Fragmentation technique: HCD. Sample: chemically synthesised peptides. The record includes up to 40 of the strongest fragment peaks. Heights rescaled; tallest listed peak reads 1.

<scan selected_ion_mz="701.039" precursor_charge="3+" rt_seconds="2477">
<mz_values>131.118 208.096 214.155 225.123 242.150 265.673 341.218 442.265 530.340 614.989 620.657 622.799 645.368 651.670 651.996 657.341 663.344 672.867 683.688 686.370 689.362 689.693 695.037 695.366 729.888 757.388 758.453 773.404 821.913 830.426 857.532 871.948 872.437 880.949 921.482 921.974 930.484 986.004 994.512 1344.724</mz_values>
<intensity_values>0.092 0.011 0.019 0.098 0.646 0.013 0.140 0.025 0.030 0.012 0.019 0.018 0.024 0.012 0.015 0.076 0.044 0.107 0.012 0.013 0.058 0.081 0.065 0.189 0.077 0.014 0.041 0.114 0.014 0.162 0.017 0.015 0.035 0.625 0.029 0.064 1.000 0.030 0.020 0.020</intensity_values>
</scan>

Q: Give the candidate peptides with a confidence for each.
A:
#1 LQVTNSNPENFVLDINRK, 99%

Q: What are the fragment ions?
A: 930.484: y16(2+), 242.150: b2, 880.949: y15(2+), 695.366: p-NH3(3+), 830.426: y14(2+), 341.218: b3, 773.404: y13(2+), 672.867: y11(2+), 225.123: b2-NH3, 729.888: y12(2+), 695.037: p-H2O(3+), 921.974: y16-NH3(2+), 663.344: y17(3+), 758.453: y6, 872.437: y15-NH3(2+), 986.004: y17-NH3(2+), 530.340: y4, 921.482: y16-H2O(2+), 442.265: b4, 645.368: y5, 1344.724: y11, 994.512: y17(2+), 620.657: y16(3+), 214.155: a2, 871.948: y15-H2O(2+), 821.913: y14-NH3(2+), 757.388: b7, 265.673: y4(2+)